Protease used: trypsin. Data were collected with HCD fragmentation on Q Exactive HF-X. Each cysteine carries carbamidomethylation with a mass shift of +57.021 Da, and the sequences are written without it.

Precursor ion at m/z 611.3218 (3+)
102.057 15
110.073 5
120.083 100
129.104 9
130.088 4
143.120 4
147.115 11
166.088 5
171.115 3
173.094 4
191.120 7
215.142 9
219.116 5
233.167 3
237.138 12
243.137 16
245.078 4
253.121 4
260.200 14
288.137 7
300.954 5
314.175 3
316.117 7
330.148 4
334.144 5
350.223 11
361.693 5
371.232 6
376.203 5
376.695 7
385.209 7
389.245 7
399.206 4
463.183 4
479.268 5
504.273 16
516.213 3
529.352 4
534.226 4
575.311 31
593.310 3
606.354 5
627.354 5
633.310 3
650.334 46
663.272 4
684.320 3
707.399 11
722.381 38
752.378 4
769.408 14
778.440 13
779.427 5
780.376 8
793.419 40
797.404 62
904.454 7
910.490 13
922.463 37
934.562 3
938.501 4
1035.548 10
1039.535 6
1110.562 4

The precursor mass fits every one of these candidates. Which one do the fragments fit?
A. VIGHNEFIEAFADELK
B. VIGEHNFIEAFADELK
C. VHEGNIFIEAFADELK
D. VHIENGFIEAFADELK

Answer: D, VHIENGFIEAFADELK. Per candidate, the matched b and y ions number 16 for A, 16 for B, 17 for C and 20 for D.

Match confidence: 0.99
Ions assigned: imm. E = 102.06 | imm. H = 110.07 | imm. F = 120.08 | y1-H2O = 129.10 | y1-NH3 = 130.09 | y1 = 147.12 | int(AF-CO) = 191.12 | int(IE-CO) = 215.14 | int(AF) = 219.12 | b2 = 237.14 | int(IE) = 243.14 | int(DE) = 245.08 | y2 = 260.20 | int(IEA) = 314.18 | int(ADE) = 316.12 | int(FAD) = 334.14 | b3 = 350.22 | y6++ = 361.69 | y3-H2O = 371.23 | y3 = 389.25 | b7++ = 399.21 | b4 = 479.27 | y4 = 504.27 | y5 = 575.31 | b5 = 593.31 | b6-NH3 = 633.31 | b6 = 650.33 | y6 = 722.38 | a7 = 769.41 | b7-NH3 = 780.38 | y7 = 793.42 | b7 = 797.40 | y8-H2O = 904.45 | b8 = 910.49 | y8 = 922.46 | y9 = 1035.55 | b9 = 1039.54 | b10 = 1110.56